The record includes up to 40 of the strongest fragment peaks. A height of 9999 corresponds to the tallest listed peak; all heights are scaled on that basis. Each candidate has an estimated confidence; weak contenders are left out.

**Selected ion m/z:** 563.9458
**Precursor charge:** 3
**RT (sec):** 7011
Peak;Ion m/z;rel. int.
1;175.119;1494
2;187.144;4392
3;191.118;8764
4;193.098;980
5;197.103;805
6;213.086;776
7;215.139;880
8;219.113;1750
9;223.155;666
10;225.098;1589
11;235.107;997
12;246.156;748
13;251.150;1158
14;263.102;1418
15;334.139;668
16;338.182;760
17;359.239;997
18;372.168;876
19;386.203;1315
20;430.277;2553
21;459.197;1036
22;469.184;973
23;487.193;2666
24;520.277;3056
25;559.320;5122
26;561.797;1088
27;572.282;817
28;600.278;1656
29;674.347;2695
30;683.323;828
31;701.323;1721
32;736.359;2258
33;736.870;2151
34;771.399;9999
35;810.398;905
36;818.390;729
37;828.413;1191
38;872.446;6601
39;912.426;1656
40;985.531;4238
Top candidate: AFDFSHLTPDEALAR
Confidence in the match: 0.99
Theoretical neutral mass: 1688.8158 Da
Mass error: -0.2 ppm
Intensity explained: 80%
Backbone bonds with an ion: 12 of 14
Protein: Resolvase (B9G79_09400, A0A1Z3N8G2)
Interpreted peaks: y1 at 175.119; internal-LT-CO at 187.144; a2 at 191.118; internal-SH-CO at 197.103; internal-PD at 213.086; internal-LT at 215.139; b2 at 219.113; internal-HL-CO at 223.155; internal-SH at 225.098; internal-FS at 235.107; y2 at 246.156; internal-HL at 251.150; internal-FD at 263.102; b3 at 334.139; internal-SHL at 338.182; y3 at 359.239; internal-FSH at 372.168; y7^2+ at 386.203; y4 at 430.277; internal-DFSH at 487.193; y5 at 559.320; y10^2+ at 561.797; y6 at 674.347; y13^2+ at 736.359; y7 at 771.399; b7 at 818.390; y8 at 872.446; y9 at 985.531

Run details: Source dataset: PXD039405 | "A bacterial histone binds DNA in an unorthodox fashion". Experimental condition: organism: Bdellovibrio bacteriovorus; material: cells; extract: whole cell extract; method: Q Exactive, HCD, 120 min gradient. The protein sample was treated with trypsin for digestion. The peptide ions were fragmented by HCD.